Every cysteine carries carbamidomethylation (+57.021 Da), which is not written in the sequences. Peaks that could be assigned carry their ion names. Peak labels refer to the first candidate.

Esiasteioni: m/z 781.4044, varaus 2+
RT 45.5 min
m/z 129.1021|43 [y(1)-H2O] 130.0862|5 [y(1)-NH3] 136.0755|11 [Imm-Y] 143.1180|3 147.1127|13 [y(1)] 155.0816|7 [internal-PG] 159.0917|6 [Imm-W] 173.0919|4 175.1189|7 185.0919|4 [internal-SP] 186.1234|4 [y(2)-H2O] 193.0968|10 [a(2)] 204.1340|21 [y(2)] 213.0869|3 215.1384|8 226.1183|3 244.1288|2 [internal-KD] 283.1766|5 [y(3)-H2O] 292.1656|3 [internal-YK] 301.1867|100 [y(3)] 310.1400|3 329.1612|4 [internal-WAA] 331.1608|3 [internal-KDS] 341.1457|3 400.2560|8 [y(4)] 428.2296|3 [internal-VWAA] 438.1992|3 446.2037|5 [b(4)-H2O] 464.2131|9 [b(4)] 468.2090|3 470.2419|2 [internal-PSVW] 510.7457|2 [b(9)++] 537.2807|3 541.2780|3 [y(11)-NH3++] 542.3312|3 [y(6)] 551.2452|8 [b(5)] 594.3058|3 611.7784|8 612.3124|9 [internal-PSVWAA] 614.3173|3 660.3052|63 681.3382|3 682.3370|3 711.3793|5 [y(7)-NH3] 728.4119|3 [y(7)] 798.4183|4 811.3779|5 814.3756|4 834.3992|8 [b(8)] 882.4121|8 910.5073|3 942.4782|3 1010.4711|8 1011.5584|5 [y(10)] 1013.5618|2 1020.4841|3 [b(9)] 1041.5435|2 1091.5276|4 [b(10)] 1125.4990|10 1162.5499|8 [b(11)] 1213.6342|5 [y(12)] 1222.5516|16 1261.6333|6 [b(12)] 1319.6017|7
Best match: GYKDSPSVWAAVPGK
Reliability: 0.99
PTMs: none; Formula: C72H108N18O21; Mass error: +0.4 ppm; Intensity explained: 63%; Precursor neutral mass: 1560.794 Da; Order taken from the database: G1-K3, P6-V8

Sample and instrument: The sample comes from Homo sapiens. Recorded for this sample: clinical group: histologically normal; time: adult; material: platelets; extract: SDS-PAGE gel protein fractionation; method: gel fractionation, LTQ Orbitrap Elite; fraction: 22. Fragmentation was done with HCD.